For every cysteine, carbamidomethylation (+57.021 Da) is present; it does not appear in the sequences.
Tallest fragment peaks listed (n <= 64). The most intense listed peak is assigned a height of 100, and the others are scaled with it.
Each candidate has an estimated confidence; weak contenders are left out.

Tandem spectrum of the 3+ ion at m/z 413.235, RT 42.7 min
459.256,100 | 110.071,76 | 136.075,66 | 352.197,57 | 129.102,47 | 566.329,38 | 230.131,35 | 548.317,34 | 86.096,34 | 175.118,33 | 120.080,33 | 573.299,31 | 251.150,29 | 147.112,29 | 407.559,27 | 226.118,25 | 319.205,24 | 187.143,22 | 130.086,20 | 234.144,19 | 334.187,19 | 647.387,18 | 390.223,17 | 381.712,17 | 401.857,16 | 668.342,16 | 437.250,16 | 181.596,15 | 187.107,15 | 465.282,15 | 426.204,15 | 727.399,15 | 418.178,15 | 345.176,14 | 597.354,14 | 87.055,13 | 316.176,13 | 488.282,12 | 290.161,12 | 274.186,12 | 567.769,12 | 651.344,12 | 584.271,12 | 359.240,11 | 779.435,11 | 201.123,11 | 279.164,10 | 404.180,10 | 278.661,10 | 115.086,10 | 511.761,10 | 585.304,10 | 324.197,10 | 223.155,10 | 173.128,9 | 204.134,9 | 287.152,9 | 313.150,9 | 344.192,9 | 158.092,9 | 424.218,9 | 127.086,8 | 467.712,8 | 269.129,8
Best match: TIHLTVNPQSK (confidence 99%)
Mods: none | Formula: C54H92N16O17 | Calculated monoisotopic mass: 1236.6826 Da | Intensity explained: 61% | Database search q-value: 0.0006 | From protein: Inter-alpha-trypsin inhibitor heavy chain H1 (ITIH1, P19827) | Protein positions: 147-157 | Species: Homo sapiens | Peptide ends: one end was not made by the enzyme | Order not fixed by the main ion series: T1-H3, P8-Q9
Peak identities: 86.096 -> immonium L/I; 87.055 -> immonium N; 110.071 -> immonium H; 129.102 -> y1-H2O; 130.086 -> y1-NH3; 147.112 -> y1; 173.128 -> TV-CO internal; 187.143 -> a2; 201.123 -> TV internal; 223.155 -> IH-CO internal; 226.118 -> PQ internal; 230.131 -> y4++; 234.144 -> y2; 251.150 -> IH internal; 287.152 -> y5++; 313.150 -> PQS internal; 334.187 -> b3-H2O; 344.192 -> y3-H2O; 345.176 -> y3-NH3; 352.197 -> b3; 381.712 -> b7-NH3++; 390.223 -> b7++; 407.559 -> p-NH3+++; 459.256 -> y4; 465.282 -> b4; 548.317 -> b5-H2O; 566.329 -> b5; 573.299 -> y5; 647.387 -> b6-H2O; 779.435 -> b7

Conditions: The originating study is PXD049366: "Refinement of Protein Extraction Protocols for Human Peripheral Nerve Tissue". Biological source: Homo sapiens. Digestion of the proteins employed trypsin. Fragmentation by HCD; spectra measured on Orbitrap Eclipse.